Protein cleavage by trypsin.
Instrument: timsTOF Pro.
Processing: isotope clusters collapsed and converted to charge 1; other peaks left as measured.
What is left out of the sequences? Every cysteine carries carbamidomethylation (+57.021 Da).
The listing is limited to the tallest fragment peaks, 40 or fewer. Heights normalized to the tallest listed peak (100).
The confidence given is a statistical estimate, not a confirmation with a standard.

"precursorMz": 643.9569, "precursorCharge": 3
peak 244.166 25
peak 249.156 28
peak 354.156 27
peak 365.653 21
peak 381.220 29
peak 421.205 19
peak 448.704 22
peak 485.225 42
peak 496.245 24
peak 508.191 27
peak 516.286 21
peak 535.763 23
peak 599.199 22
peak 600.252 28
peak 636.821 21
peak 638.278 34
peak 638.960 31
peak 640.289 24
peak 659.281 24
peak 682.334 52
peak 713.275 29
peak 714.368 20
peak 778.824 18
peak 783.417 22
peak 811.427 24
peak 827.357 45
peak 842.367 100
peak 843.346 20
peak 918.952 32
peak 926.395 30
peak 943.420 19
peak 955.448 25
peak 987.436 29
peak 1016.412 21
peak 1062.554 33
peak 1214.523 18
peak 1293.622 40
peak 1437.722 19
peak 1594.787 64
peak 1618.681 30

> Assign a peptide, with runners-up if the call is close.
YINHETQTTCWDHPK
Probability correct: 99%
Also possible: none found

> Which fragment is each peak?
244.166: y2 | 249.156: a2 | 381.220: y3 | 485.225: b8-H2O++ | 496.245: y4 | 638.278: parent-NH3+++ | 682.334: y5 | 827.357: y13++ | 842.367: y6 | 926.395: y7-NH3 | 943.420: y7 | 987.436: b8